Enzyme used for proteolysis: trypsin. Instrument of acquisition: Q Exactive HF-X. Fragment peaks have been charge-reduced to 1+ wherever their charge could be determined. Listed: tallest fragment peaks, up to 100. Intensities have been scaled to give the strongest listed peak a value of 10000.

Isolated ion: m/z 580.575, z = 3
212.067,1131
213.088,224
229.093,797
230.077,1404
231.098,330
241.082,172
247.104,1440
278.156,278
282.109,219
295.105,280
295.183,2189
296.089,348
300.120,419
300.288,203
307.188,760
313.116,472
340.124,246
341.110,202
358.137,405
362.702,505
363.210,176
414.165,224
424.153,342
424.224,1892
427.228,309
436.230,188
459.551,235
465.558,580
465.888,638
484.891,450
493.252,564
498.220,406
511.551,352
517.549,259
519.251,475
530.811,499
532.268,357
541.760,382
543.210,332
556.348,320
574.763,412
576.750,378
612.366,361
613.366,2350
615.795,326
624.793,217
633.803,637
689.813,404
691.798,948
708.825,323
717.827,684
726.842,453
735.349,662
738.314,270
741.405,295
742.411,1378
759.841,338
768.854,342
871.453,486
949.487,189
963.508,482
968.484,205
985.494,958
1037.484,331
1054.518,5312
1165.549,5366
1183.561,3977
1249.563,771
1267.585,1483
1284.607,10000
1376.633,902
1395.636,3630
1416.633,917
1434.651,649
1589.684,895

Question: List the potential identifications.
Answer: DGGQTES[Phospho]NEEGK[Label:2H(4)]ENR[Label:13C(6)]
Match confidence: 0.99

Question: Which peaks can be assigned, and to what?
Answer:
b3-H2O 212.067
int TE-H2O 213.088
b3 230.077
int TE 231.098
y2-NH3 278.156
y2 295.183
y5++ 307.188
b4-H2O 340.124
b4-NH3 341.110
b4 358.137
y6-H2O++ 362.702
y3 424.224
y7-H2O++ 427.228
y7++ 436.230
y8++ 493.252
y4 556.348
y9++ 576.750
y5 613.366
y11++ 691.798
y13-H3PO4++ 735.349
y6 742.411
y7 871.453
y8 985.494
y9-H3PO4 1054.518
y10-H3PO4 1183.561
y11-H3PO4 1284.607

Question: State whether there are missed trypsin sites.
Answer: Missed sites: 0.